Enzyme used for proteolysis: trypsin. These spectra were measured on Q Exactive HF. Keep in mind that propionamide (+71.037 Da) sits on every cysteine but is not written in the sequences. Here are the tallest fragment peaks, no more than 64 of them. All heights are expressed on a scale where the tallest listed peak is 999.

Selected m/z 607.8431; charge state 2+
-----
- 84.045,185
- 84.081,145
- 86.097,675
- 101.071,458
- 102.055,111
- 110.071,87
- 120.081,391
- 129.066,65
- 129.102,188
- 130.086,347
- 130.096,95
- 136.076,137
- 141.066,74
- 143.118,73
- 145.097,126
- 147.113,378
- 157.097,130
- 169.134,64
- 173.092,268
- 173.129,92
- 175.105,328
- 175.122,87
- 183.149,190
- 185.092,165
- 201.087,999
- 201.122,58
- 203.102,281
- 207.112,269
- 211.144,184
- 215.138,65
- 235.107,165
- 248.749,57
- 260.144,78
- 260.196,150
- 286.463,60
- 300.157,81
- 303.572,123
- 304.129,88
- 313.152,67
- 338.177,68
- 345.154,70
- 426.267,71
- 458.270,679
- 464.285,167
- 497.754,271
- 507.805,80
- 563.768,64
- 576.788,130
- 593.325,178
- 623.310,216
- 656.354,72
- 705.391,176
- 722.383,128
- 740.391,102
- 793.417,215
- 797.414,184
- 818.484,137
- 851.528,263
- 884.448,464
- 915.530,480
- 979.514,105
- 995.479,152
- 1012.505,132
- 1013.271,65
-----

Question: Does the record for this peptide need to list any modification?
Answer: Reportable modification: yes; oxidation on M7.

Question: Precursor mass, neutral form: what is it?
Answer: First m/z − 1.00728, then × 2: 1213.672 Da.

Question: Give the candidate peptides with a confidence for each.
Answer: AEVPLIM[+15.9949]NAIK - very high

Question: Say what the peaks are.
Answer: 84.045 (imm E-H2O) | 84.081 (imm K-NH3) | 86.097 (imm L/I) | 102.055 (imm E) | 129.102 (y1-H2O) | 130.086 (y1-NH3) | 147.113 (y1) | 173.092 (a2) | 183.149 (internal PL-CO) | 201.087 (b2) | 211.144 (internal PL) | 260.196 (y2) | 300.157 (b3) | 458.270 (y8(2+)) | 507.805 (y9(2+)) | 705.391 (y6) | 818.484 (y7) | 884.448 (b8) | 915.530 (y8)
Likely interfering peptide: TTQSGFEGFLK, charge 2, m/z 607.81; its peaks: 203.102 (b2) | 464.285 (y4) | 593.325 (y5) | 797.414 (y7) | 1012.505 (y9)